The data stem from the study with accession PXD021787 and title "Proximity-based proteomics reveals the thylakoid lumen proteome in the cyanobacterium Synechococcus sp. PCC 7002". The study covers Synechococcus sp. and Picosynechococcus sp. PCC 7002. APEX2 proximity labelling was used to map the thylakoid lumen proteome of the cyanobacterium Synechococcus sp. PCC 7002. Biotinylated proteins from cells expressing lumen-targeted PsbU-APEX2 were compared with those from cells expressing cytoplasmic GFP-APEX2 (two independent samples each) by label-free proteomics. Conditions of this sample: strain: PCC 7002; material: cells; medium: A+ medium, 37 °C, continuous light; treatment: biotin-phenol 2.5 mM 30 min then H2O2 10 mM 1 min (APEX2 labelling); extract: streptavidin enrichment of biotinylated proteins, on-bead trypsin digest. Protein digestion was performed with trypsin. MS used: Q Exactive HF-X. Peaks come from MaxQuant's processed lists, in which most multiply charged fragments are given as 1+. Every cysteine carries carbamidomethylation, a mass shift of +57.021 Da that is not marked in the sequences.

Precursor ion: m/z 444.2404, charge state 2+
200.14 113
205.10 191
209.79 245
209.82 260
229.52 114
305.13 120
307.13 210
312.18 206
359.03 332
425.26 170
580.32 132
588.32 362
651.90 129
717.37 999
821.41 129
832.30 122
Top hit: AVEYIHR
Estimated confidence: probable, 95%
Elemental formula: C40H62N12O11 | Intensity explained: 45%
Peak assignments: y2 (312.18); y3 (425.26); y4 (588.32); y5 (717.37)